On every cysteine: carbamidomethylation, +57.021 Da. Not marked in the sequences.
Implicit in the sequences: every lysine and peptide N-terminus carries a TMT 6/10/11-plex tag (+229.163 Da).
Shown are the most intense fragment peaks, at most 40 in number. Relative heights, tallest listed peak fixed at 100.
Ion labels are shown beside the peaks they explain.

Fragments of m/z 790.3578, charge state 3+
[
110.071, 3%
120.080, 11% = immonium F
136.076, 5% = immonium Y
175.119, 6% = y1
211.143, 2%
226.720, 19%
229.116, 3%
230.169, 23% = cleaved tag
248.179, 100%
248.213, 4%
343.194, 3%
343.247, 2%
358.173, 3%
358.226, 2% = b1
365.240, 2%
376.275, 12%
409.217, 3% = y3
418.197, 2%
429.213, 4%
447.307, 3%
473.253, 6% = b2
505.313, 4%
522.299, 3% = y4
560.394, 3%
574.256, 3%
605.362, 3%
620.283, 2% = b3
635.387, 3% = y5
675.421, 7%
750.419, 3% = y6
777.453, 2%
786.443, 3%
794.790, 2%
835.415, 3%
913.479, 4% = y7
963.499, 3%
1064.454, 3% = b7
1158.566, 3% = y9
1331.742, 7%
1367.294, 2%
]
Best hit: QDM(ox)QSDNFNMYDLIAYR
Est. probability: 99%
Alternative assignments: -
Modifications: oxidation on M3
Formula: C99[13C]4H154N25[15N]O34S2
Theoretical neutral mass: 2368.0667 Da
Error: -6.4 ppm
Bond coverage: 11 of 16
Precursor neutral mass: 2368.052 Da

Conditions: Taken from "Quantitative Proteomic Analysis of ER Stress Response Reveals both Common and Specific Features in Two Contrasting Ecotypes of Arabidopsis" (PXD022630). Organism: Arabidopsis thaliana. The sample was digested using trypsin. Data were collected with HCD fragmentation on Q Exactive.